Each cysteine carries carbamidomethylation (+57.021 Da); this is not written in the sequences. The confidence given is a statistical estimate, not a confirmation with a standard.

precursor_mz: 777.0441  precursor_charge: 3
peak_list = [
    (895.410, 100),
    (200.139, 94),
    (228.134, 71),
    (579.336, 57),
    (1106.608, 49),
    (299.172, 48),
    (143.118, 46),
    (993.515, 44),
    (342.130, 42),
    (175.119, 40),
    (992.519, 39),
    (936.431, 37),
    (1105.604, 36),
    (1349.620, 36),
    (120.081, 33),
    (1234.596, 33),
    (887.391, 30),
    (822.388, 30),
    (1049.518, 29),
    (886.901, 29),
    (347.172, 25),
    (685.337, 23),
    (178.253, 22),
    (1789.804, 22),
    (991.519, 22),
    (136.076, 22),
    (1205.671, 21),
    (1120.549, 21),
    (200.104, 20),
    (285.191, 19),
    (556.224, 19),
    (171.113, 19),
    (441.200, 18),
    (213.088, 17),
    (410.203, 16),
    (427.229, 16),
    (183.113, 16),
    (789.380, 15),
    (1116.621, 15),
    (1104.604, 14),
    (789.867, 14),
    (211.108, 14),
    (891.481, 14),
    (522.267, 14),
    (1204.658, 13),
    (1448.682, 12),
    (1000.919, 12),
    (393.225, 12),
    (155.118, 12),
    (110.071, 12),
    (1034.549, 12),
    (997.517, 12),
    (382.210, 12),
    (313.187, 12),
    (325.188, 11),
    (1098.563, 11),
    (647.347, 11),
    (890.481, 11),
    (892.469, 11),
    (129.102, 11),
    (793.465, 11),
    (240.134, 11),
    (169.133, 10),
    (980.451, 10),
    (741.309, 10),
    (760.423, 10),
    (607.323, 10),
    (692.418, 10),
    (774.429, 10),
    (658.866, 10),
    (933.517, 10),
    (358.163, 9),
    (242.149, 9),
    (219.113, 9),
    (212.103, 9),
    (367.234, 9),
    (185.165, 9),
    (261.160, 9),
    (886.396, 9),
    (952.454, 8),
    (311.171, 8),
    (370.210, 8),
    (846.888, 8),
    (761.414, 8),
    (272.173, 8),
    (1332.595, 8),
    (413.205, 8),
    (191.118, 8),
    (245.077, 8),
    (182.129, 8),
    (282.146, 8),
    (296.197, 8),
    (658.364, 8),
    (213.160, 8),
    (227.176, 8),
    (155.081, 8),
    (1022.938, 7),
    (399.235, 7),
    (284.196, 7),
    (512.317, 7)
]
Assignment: NLAAGIPDEVDNALNHYEFAR
Match probability: 99%
Modifications: none
Chemical formula: C102H153N29O34
Precursor error: -1.3 ppm
Bond coverage: 18 of 20
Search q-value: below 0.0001
Order not shown by the fragments: N1-L2, F19-A20
Marked peaks:
110.071  imm(H)
120.081  imm(F)
136.076  imm(Y)
143.118  int(GI-CO)
171.113  int(GI)
175.119  y1
191.118  int(FA-CO)
200.104  int(AAG)
200.139  a2
211.108  b2-NH3
213.088  int(PD)
219.113  int(FA)
228.134  b2
242.149  int(AGI)
245.077  int(DE)
282.146  b3-NH3
299.172  b3
313.187  int(LAAG)
342.130  int(PDE)
370.210  b4
393.225  y3
399.235  a5
410.203  b5-NH3
427.229  b5
441.200  int(PDEV)
522.267  y4
556.224  int(PDEVD)
685.337  y5
789.380  y13++
822.388  y6
846.888  y14++
886.396  y15-H2O++
886.901  y15-NH3++
895.410  y15++
936.431  y7
980.451  y17++
1049.518  y8
1120.549  y9
1234.596  y10
1332.595  y11-NH3
1349.620  y11
1448.682  y12
1789.804  y15

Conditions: This sample is of Moorella thermoacetica ATCC 39073 origin. The sample: strain: ATCC 39073. Digestion protease: trypsin. MS instrument: Orbitrap Fusion Lumos | fragmentation: HCD.